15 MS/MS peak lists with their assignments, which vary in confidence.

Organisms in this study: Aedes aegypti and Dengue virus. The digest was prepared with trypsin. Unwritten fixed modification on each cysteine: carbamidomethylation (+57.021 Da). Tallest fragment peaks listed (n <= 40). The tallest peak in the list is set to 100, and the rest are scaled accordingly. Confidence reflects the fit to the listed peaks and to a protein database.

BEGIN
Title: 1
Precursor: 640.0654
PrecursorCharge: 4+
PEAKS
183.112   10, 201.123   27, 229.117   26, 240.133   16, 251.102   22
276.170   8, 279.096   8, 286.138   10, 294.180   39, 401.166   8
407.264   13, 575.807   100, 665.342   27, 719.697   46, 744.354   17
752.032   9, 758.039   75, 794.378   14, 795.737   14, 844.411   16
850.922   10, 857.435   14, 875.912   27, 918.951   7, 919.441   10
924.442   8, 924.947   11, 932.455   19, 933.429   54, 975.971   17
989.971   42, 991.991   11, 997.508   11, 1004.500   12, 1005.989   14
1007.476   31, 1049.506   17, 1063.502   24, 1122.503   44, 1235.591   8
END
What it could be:
1) GDIDYTQLTERDERLESELFK, good, 90%
Mods: none
Matched intensity: 48%
Precursor neutral mass: 2556.232 Da
Marked peaks: 294.180 = y2, 407.264 = y3, 575.807 = y9^2+, 997.508 = y16^2+, 665.342 = y16^3+, 719.697 = y17^3+, 758.039 = y18^3+, 795.737 = y19^3+, 286.138 = b3, 401.166 = b4, 276.170 = y2-H2O, 201.123 = int. DI-CO, 229.117 = int. DI, 251.102 = int. DY-CO, 279.096 = int. DY

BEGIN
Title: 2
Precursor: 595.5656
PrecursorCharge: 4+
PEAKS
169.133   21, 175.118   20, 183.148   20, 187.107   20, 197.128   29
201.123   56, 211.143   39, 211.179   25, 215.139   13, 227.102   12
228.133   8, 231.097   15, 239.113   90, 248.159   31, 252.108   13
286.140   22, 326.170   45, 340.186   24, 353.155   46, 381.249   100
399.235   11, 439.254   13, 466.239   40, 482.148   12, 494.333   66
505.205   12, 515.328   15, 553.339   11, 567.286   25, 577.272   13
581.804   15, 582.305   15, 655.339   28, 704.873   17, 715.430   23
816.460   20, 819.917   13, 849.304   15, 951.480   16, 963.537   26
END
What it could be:
1) SVLGDVGITEVFSDRADLSGITK, good, 90%
Mods: none
Matched intensity: 18%
Precursor neutral mass: 2378.233 Da
Marked peaks: 248.159 = y2, 581.804 = y11^2+, 655.339 = y12^2+, 704.873 = y13^2+, 819.917 = y15^2+, 187.107 = b2, 201.123 = y4-NH3^2+, 582.305 = y11^2+ isotope

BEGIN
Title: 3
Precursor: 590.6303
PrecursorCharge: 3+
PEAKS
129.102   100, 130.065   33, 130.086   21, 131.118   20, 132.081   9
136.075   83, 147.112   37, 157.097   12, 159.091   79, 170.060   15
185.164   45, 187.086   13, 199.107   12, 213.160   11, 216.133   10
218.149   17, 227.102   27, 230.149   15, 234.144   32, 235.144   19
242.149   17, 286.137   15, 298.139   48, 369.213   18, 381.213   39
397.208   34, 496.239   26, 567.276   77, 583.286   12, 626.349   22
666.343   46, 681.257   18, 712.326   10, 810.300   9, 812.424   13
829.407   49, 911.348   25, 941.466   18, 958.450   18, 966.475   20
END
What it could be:
1) TKPEAVWEYVADFSK, firm, 99%
Mods: none
Matched intensity: 74%
Precursor neutral mass: 1768.869 Da
Marked peaks: 147.112 = y1, 234.144 = y2, 381.213 = y3, 496.239 = y4, 567.276 = y5, 666.343 = y6, 829.407 = y7, 958.450 = y8, 230.149 = b2, 626.349 = b6, 812.424 = b7, 941.466 = b8, 129.102 = y1-H2O, 130.086 = y1-NH3, 216.133 = y2-H2O, 199.107 = int. PE-CO, 227.102 = int. PE, 286.137 = int. VAD, 298.139 = int. PEA, 397.208 = int. PEAV, 583.286 = int. PEAVW, 712.326 = int. PEAVWE, 136.075 = Imm-Y, 159.091 = Imm-W

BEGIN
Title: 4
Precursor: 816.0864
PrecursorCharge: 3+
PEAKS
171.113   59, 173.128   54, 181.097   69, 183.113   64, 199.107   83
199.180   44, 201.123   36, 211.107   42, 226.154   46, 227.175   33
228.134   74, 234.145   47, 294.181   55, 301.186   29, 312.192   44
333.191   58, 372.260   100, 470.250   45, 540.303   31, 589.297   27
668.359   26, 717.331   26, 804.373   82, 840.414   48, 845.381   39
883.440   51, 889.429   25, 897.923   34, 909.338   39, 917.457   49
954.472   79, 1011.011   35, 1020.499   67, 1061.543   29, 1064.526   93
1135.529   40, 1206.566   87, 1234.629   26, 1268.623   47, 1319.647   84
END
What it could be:
1) LNPTILDFNIVADHGNLEHWK, firm, 98%
Mods: none
Matched intensity: 40%
Precursor neutral mass: 2445.237 Da
Marked peaks: 333.191 = y2, 470.250 = y3, 883.440 = y7, 1020.499 = y8, 1135.529 = y9, 1206.566 = y10, 840.414 = y14^2+, 897.923 = y15^2+, 954.472 = y16^2+, 1011.011 = y17^2+, 1061.543 = y18^2+, 228.134 = b2, 211.107 = b2-NH3, 294.181 = int. PTI-H2O, 312.192 = int. PTI, 540.303 = int. PTILD

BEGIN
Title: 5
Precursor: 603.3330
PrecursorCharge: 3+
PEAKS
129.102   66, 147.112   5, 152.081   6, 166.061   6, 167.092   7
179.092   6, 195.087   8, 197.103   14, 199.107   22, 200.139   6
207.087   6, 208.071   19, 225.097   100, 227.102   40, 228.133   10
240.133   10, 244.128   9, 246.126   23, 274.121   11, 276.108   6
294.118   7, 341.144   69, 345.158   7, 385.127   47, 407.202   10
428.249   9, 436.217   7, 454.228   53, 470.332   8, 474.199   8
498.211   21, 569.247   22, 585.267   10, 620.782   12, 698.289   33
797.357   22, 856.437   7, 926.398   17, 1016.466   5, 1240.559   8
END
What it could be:
1) AKFDELKTEFEPLLK, tentative, 60%
2) another sequence or form, tentative, 40%
Precursor neutral mass: 1806.977 Da
Marked peaks: 147.112 = y1, 470.332 = y4, 200.139 = b2, 129.102 = y1-H2O

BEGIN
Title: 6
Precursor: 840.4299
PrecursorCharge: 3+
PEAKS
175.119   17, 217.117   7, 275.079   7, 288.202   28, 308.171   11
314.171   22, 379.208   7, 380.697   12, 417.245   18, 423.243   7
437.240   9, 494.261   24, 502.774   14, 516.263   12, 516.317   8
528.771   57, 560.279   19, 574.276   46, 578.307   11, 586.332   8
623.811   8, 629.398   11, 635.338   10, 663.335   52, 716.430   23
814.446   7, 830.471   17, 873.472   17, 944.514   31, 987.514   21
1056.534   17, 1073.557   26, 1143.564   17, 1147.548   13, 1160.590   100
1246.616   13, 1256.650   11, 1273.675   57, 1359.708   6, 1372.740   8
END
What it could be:
1) AVHAHFPINCVISENNSLVEIR, firm, 99%
Mods: only the fixed ones
Matched intensity: 88%
Precursor neutral mass: 2518.268 Da
Marked peaks: 175.119 = y1, 288.202 = y2, 417.245 = y3, 516.317 = y4, 629.398 = y5, 716.430 = y6, 830.471 = y7, 944.514 = y8, 1073.557 = y9, 1160.590 = y10, 1273.675 = y11, 1372.740 = y12, 308.171 = b3, 379.208 = b4, 516.263 = b5, 663.335 = b6, 380.697 = b7^2+, 873.472 = b8, 437.240 = b8^2+, 987.514 = b9, 494.261 = b9^2+, 1147.548 = b10, 574.276 = b10^2+, 1246.616 = b11, 623.811 = b11^2+, 1359.708 = b12, 1056.534 = y9-NH3, 528.771 = y9-NH3^2+, 1143.564 = y10-NH3, 1256.650 = y11-NH3, 635.338 = a6, 275.079 = int. NC

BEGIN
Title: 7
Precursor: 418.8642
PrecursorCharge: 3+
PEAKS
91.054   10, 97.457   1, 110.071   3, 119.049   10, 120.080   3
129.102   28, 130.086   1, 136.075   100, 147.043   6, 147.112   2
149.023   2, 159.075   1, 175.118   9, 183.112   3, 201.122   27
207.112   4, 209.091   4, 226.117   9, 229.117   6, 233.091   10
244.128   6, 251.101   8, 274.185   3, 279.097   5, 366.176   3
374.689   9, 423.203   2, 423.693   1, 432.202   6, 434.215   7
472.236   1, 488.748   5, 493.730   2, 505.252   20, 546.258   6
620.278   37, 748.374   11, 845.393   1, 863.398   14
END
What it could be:
1) YDLDKDACVR, firm, 99%
Mods: only the fixed ones
Matched intensity: 74%
Precursor neutral mass: 1253.571 Da
Marked peaks: 175.118 = y1, 274.185 = y2, 434.215 = y3, 505.252 = y4, 620.278 = y5, 748.374 = y6, 374.689 = y6^2+, 863.398 = y7, 432.202 = y7^2+, 488.748 = y8^2+, 546.258 = y9^2+, 279.097 = b2, 366.176 = y6-NH3^2+, 845.393 = y7-H2O, 423.693 = y7-NH3^2+, 251.101 = a2, 201.122 = int. DL-CO, 229.117 = int. DL, 244.128 = int. DK, 472.236 = int. DLDK, 136.075 = Imm-Y

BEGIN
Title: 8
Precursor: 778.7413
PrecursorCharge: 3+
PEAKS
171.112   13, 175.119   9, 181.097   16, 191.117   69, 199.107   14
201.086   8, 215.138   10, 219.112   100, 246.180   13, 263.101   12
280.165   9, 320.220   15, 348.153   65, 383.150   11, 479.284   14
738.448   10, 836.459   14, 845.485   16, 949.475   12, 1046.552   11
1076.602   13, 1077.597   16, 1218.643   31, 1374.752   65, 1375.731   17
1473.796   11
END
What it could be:
1) FAELSDPTVGVDFFAHLIEVK, good, 90%
Mods: none
Matched intensity: 74%
Precursor neutral mass: 2333.202 Da
Marked peaks: 246.180 = y2, 738.448 = y6, 1218.643 = y10, 1374.752 = y12, 1473.796 = y13, 836.459 = y15^2+, 219.112 = b2, 348.153 = b3, 191.117 = a2, 171.112 = int. PT-CO, 181.097 = int. PT-H2O, 199.107 = int. PT, 201.086 = int. AE, 263.101 = int. DF

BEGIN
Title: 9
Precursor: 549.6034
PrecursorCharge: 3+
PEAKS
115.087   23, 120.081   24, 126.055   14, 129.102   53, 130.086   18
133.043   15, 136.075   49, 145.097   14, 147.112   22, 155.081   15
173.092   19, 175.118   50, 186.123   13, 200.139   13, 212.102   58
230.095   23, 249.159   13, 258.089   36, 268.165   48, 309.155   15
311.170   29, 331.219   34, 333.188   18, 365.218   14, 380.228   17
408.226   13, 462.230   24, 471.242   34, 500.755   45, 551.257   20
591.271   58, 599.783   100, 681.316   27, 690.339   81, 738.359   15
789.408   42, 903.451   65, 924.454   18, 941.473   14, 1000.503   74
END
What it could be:
1) ATLYPCPEAPTDRR, firm, 99%
Mods: only the fixed ones
Matched intensity: 45%
Precursor neutral mass: 1645.788 Da
Marked peaks: 175.118 = y1, 331.219 = y2, 941.473 = y8, 471.242 = y8^2+, 551.257 = y9^2+, 599.783 = y10^2+, 681.316 = y11^2+, 173.092 = b2, 924.454 = y8-NH3, 591.271 = y10-NH3^2+, 155.081 = b2-H2O, 268.165 = b3-H2O, 145.097 = a2, 230.095 = int. PC-CO, 258.089 = int. PC, 133.043 = Imm-C(cam), 136.075 = Imm-Y

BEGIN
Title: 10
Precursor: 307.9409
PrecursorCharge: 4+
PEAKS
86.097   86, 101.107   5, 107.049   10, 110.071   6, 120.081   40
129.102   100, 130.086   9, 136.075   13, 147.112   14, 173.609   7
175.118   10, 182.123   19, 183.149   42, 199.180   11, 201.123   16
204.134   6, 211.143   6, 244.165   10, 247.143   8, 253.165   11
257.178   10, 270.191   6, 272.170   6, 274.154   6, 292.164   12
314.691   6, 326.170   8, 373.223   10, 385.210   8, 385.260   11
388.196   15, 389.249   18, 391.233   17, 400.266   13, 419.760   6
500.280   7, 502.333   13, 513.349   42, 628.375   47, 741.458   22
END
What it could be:
1) KYVPLDLRPK, firm, 99%
Mods: none
Matched intensity: 69%
Precursor neutral mass: 1227.734 Da
Marked peaks: 147.112 = y1, 244.165 = y2, 400.266 = y3, 513.349 = y4, 257.178 = y4^2+, 628.375 = y5, 314.691 = y5^2+, 741.458 = y6, 419.760 = y7^2+, 292.164 = b2, 391.233 = b3, 129.102 = y1-H2O, 130.086 = y1-NH3, 274.154 = b2-H2O, 373.223 = b3-H2O, 101.107 = a1, 183.149 = int. PL-CO, 211.143 = int. PL, 270.191 = int. LR, 326.170 = int. PLD, 86.097 = Imm-L/I, 136.075 = Imm-Y

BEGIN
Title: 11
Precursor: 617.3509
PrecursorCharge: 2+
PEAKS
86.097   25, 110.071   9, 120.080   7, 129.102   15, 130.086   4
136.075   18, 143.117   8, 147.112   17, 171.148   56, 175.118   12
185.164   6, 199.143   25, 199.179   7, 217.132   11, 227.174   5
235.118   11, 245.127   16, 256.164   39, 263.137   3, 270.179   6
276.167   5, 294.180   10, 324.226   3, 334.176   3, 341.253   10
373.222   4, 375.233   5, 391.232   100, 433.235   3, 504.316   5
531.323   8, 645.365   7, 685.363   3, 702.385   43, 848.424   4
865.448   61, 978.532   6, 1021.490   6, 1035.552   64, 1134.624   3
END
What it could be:
1) VVGLYGNGVVTR, firm, 99%
Mods: none
Matched intensity: 60%
Precursor neutral mass: 1232.687 Da
Marked peaks: 175.118 = y1, 276.167 = y2, 375.233 = y3, 531.323 = y5, 645.365 = y6, 702.385 = y7, 865.448 = y8, 978.532 = y9, 1035.552 = y10, 1134.624 = y11, 199.143 = b2, 256.164 = b3, 848.424 = y8-NH3, 685.363 = b7-H2O, 171.148 = a2, 270.179 = int. VGL, 334.176 = int. GLY, 86.097 = Imm-L/I, 136.075 = Imm-Y

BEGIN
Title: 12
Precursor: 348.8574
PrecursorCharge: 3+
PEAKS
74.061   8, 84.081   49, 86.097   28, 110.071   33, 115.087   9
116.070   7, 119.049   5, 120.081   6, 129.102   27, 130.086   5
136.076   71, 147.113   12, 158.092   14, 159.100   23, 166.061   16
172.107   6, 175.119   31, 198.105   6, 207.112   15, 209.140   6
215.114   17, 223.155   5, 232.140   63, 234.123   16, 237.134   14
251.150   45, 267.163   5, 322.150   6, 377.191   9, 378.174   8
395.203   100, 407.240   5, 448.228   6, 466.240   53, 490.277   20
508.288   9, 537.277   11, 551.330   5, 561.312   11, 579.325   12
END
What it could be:
1) IHVGTAAYGR, firm, 99%
Mods: none
Matched intensity: 74%
Precursor neutral mass: 1043.550 Da
Marked peaks: 175.119 = y1, 232.140 = y2, 395.203 = y3, 198.105 = y3^2+, 466.240 = y4, 537.277 = y5, 251.150 = b2, 407.240 = b4, 508.288 = b5, 579.325 = b6, 158.092 = y1-NH3, 215.114 = y2-NH3, 377.191 = y3-H2O, 378.174 = y3-NH3, 448.228 = y4-H2O, 490.277 = b5-H2O, 561.312 = b6-H2O, 223.155 = a2, 551.330 = a6, 209.140 = int. HV-CO, 237.134 = int. HV, 74.061 = Imm-T, 86.097 = Imm-L/I, 110.071 = Imm-H, 136.076 = Imm-Y

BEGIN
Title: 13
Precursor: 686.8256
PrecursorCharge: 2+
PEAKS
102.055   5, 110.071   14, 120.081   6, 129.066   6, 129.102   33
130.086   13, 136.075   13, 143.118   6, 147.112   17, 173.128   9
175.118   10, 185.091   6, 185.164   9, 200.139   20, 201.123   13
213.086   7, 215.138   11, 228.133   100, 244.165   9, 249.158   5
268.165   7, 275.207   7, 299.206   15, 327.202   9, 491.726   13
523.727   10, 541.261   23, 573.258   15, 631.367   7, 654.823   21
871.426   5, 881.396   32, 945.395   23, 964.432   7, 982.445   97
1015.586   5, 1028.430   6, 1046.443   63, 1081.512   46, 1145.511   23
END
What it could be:
1) GGIVTCAM(ox)FICK, good, 90%
Mods: oxidation on M8
Matched intensity: 82%
Precursor neutral mass: 1371.637 Da
Marked peaks: 147.112 = y1, 945.395 = y7, 1046.443 = y8, 523.727 = y8^2+, 1145.511 = y9, 573.258 = y9^2+, 228.133 = b3, 327.202 = b4, 129.102 = y1-H2O, 130.086 = y1-NH3, 881.396 = y7-CH4SO, 982.445 = y8-CH4SO, 1028.430 = y8-H2O, 491.726 = y8-CH4SO^2+, 1081.512 = y9-CH4SO, 541.261 = y9-CH4SO^2+, 200.139 = a3, 299.206 = a4, 654.823 = parent-CH4SO^2+, 173.128 = int. VT-CO, 201.123 = int. VT, 120.081 = Imm-F

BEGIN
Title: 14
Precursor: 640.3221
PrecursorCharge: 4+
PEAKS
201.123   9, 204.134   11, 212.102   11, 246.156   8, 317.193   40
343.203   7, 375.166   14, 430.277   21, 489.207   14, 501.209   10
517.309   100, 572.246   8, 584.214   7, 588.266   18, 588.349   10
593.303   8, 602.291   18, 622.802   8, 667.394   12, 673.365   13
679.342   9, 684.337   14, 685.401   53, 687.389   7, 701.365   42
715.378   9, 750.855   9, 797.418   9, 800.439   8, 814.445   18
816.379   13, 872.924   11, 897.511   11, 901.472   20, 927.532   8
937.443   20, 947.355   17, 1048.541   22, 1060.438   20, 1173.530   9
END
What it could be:
1) VPNYNLIIMDEAHFTDPASIAAR, firm, 99%
Mods: none
Matched intensity: 80%
Precursor neutral mass: 2557.259 Da
Marked peaks: 246.156 = y2, 317.193 = y3, 430.277 = y4, 517.309 = y5, 588.349 = y6, 685.401 = y7, 343.203 = y7^2+, 901.472 = y9, 1048.541 = y10, 593.303 = y11^2+, 750.855 = y14^2+, 816.379 = y15^2+, 872.924 = y16^2+, 701.365 = b6, 814.445 = b7, 927.532 = b8, 937.443 = b16^2+, 667.394 = y7-H2O, 684.337 = b6-NH3, 797.418 = b7-NH3, 673.365 = a6, 201.123 = int. SI, 212.102 = int. PN, 375.166 = int. PNY, 489.207 = int. PNYN, 501.209 = int. HFTD, 602.291 = int. PNYNL, 715.378 = int. PNYNLI

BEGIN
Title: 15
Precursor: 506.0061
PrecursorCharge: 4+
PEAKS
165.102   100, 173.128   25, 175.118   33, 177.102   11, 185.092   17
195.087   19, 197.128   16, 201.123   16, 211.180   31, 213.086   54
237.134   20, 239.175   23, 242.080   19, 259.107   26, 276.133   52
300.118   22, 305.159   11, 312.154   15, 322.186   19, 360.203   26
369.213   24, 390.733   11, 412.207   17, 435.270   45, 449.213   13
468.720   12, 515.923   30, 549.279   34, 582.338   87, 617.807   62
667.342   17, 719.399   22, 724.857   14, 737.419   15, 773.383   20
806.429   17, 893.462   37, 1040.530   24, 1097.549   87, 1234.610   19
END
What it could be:
1) FQLSPDVHGFSSHFLFR, firm, 99%
Mods: none
Matched intensity: 77%
Precursor neutral mass: 2019.995 Da
Marked peaks: 175.118 = y1, 322.186 = y2, 435.270 = y3, 582.338 = y4, 719.399 = y5, 360.203 = y5^2+, 806.429 = y6, 893.462 = y7, 1040.530 = y8, 1097.549 = y9, 549.279 = y9^2+, 1234.610 = y10, 617.807 = y10^2+, 412.207 = y10^3+, 667.342 = y11^2+, 724.857 = y12^2+, 773.383 = y13^2+, 515.923 = y13^3+, 276.133 = b2, 305.159 = y2-NH3, 259.107 = b2-NH3, 173.128 = int. LS-CO, 185.092 = int. SP, 195.087 = int. HG, 201.123 = int. LS, 213.086 = int. PD, 237.134 = int. VH, 300.118 = int. SPD, 312.154 = int. PDV, 449.213 = int. PDVH